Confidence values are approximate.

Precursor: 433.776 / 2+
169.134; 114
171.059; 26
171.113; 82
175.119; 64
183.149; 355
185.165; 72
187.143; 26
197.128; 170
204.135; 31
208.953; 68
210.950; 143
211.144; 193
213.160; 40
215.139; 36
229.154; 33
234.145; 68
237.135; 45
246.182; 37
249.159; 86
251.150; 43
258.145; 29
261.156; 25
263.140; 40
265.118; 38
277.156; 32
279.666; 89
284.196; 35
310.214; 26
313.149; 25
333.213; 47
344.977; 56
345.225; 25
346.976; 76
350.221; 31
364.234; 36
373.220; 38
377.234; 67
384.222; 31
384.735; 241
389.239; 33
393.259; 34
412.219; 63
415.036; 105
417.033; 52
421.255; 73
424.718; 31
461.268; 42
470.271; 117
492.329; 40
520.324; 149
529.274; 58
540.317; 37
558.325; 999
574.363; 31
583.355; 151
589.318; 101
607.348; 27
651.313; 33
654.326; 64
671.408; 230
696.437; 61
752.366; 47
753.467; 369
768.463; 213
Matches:
* IGLLHVSK	0.99
PTMs: none | Monoisotopic mass: 865.5385 Da | Backbone bonds with an ion: 6 of 7 | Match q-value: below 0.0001 | Protein: Polyribonucleotide nucleotidyltransferase (pnp, O66593) | Residues: 647-654 | Organism: Aquifex aeolicus | Observed mass: 865.537 Da
Matched peaks: 171.113 is b2 | 234.145 is y2 | 284.196 is b3 | 333.213 is y3 | 377.234 is y7 2+ | 470.271 is y4 | 583.355 is y5 | 696.437 is y6 | 753.467 is y7
Probably mixed in: VPLPTGGVK [z=2] - 197.128 is b2 | 246.182 is y2 | 310.214 is b3 | 461.268 is y5 | 558.325 is y6 | 671.408 is y7 | 768.463 is y8

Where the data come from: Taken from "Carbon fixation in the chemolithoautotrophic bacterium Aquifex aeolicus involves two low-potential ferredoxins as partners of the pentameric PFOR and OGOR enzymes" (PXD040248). Sample from Aquifex aeolicus. Cells lysed, total soluble and membrane proteins solubilised in 5% SDS, trypsin digested on S-Trap micro columns; nano-LC C18 (EASY-spray) on Q Exactive Plus, top-10 data-dependent acquisition, Proteome Discoverer/Sequest search. Enzymatic digestion was performed using trypsin. Ions fragmented via HCD.